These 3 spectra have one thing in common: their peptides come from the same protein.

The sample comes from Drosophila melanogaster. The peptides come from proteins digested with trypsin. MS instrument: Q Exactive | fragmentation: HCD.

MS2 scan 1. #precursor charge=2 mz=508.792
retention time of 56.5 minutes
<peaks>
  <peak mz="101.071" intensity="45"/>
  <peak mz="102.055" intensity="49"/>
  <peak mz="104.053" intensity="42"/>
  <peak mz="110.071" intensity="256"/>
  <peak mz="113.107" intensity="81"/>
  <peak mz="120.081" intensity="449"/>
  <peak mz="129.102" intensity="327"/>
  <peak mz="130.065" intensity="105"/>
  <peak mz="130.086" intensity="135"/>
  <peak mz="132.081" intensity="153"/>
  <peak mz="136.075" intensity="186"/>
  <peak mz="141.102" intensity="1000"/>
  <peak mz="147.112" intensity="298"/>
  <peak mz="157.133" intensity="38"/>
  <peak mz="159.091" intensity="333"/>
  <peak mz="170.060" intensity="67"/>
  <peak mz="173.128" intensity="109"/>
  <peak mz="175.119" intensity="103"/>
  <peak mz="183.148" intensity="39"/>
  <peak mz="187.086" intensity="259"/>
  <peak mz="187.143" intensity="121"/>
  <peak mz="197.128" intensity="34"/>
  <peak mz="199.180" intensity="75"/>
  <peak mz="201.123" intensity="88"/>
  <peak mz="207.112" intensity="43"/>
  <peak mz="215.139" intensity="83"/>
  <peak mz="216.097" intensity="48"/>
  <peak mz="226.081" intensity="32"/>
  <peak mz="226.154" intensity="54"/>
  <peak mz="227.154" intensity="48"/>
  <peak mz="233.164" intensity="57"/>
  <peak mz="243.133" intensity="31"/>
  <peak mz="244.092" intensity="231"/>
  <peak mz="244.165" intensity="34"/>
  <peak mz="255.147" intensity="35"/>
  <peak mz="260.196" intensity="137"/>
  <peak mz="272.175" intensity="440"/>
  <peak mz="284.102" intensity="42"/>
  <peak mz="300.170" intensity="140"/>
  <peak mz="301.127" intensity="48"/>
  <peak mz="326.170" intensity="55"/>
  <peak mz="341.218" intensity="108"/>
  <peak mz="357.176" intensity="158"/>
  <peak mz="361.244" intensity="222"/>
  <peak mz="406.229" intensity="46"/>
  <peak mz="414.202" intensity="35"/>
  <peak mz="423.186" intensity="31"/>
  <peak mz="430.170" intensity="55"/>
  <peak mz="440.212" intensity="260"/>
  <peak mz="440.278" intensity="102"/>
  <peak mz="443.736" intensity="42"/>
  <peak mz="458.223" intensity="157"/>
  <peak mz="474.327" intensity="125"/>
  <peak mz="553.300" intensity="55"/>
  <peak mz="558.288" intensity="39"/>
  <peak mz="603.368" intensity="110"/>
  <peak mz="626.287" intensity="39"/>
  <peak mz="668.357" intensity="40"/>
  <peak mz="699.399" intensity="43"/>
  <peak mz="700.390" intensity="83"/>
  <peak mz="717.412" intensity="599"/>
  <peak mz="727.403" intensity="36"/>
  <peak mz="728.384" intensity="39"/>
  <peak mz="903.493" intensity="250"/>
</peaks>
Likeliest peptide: LWNELTIK (confidence 99%)
Identified fragments:
mz,ion
717.412,y(6)
272.175,a(2)
159.091,W immonium
129.102,y(1)-H2O
147.112,y(1)
903.493,y(7)
361.244,y(3)
357.176,int(NEL)
458.223,int(NELT)
300.170,b(2)
260.196,y(2)
130.086,y(1)-NH3
474.327,y(4)
603.368,y(5)
700.390,y(6)-NH3
430.170,int(WNE)
102.055,E immonium
699.399,y(6)-H2O
443.736,y(7)-NH3^2

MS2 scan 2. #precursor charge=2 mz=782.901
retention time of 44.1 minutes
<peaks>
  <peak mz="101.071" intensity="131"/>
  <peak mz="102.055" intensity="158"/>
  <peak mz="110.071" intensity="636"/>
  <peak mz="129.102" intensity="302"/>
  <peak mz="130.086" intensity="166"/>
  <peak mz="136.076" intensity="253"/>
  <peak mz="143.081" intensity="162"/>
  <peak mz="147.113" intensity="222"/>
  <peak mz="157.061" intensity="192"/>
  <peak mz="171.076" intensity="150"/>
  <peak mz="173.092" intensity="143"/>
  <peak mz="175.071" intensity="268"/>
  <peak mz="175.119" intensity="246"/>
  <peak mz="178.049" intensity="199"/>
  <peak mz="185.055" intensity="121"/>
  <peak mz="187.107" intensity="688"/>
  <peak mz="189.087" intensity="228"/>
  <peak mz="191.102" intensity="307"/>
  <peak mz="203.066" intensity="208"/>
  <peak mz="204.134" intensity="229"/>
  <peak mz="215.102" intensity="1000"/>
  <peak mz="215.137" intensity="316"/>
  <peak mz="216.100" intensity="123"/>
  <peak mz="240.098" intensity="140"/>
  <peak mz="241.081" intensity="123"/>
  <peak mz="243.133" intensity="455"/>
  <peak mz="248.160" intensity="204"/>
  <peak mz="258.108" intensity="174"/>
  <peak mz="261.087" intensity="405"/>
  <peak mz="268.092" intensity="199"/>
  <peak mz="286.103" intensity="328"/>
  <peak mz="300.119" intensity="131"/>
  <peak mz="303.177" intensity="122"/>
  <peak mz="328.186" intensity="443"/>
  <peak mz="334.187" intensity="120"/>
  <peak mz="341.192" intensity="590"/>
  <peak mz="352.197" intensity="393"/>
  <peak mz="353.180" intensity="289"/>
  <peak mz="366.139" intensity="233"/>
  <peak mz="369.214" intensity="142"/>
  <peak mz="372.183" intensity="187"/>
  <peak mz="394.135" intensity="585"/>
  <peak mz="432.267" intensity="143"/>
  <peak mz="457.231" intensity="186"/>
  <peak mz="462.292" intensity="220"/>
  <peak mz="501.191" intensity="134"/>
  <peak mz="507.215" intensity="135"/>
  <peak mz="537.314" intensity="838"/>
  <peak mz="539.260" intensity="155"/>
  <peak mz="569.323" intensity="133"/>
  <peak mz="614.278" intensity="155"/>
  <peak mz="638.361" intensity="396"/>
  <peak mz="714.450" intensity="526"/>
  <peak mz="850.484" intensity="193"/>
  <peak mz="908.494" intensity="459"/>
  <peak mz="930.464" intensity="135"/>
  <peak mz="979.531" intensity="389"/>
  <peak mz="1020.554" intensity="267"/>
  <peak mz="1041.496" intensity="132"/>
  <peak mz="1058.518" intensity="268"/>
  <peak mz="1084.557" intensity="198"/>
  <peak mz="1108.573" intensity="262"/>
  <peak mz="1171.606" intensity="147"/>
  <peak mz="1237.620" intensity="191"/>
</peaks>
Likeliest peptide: DVLEEAGNVTPVHGK (confidence 99%)
Identified fragments:
mz,ion
215.102,b(2)
537.314,y(5)
187.107,a(2)
110.071,H immonium
341.192,y(3)
908.494,y(9)
328.186,b(3)
638.361,y(6)
979.531,y(10)
129.102,y(1)-H2O
1108.573,y(11)
204.134,y(2)
147.113,y(1)
1237.620,y(12)
457.231,b(4)
258.108,int(EAG)
130.086,y(1)-NH3
102.055,E immonium
240.098,int(EAG-H2O)
334.187,int(PVH)

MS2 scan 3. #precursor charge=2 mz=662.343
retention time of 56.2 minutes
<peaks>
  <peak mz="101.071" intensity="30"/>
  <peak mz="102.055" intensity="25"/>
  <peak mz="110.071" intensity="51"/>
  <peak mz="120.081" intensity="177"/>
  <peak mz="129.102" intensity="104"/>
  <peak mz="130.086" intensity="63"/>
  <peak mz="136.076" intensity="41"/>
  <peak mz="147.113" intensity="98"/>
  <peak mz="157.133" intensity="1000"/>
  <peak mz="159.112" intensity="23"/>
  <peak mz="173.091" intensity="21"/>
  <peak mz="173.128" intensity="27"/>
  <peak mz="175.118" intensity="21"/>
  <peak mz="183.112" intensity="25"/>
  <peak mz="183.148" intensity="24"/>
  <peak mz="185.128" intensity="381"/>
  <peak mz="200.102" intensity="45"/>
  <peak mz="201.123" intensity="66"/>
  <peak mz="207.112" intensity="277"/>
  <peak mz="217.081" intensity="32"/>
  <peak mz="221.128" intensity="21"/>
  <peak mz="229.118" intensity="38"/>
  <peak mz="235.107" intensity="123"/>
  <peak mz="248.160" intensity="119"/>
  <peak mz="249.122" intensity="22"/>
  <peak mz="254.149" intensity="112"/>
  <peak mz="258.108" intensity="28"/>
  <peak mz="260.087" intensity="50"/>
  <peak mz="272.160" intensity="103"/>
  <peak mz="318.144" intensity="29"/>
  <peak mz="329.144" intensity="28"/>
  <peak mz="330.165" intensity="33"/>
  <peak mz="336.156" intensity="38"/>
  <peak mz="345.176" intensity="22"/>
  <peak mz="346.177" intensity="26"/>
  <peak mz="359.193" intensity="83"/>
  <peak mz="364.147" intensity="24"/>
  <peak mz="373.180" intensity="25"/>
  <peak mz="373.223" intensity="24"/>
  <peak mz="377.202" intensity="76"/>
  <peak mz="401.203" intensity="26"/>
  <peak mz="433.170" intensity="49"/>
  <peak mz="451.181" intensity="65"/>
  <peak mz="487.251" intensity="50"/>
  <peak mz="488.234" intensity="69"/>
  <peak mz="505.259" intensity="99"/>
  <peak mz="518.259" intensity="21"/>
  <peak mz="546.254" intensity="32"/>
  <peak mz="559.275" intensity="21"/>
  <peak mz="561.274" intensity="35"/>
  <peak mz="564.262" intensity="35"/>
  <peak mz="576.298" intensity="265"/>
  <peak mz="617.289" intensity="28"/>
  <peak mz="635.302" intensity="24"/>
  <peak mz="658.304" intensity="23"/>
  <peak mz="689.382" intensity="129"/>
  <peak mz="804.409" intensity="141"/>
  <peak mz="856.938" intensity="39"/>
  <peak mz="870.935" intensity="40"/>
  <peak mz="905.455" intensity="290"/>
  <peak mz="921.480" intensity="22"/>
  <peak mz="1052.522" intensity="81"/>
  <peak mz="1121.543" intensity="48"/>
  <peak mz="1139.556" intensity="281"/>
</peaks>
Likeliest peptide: AISFTDIAQETK (confidence 99%)
Identified fragments:
mz,ion
157.133,a(2)
185.128,b(2)
905.455,y(8)
1139.556,y(10)
207.112,int(SF-CO)
576.298,y(5)
120.081,F immonium
804.409,y(7)
689.382,y(6)
235.107,int(SF)
248.160,y(2)
254.149,b(3)-H2O
129.102,y(1)-H2O
272.160,b(3)
505.259,y(4)
147.113,y(1)
359.193,y(3)-H2O
1052.522,y(9)
377.202,y(3)
488.234,y(4)-NH3
201.123,int(IS)
451.181,int(SFTD)
130.086,y(1)-NH3
487.251,y(4)-H2O
1121.543,y(10)-H2O
200.102,int(AQ)
229.118,int(DI)
336.156,int(SFT)
561.274,y(10)-H2O^2
330.165,int(TDI)
217.081,int(TD)
101.071,Q immonium
318.144,int(SFT-H2O)
329.144,int(AQE)
617.289,b(6)-H2O
258.108,int(QE)
173.128,int(IS-CO)
401.203,int(TDIA)
183.112,int(IS-H2O)
102.055,E immonium
364.147,int(FTD)
635.302,b(6)
249.122,int(FT)
221.128,int(FT-CO)
559.275,y(5)-NH3

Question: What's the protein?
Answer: 26S proteasome non-ATPase regulatory subunit 13 (Rpn9, Q7KMP8).

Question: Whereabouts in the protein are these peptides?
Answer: LWNELTIK (38-45), DVLEEAGNVTPVHGK (146-160), AISFTDIAQETK (295-306).

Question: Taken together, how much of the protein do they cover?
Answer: Coverage 9% (35/382 residues).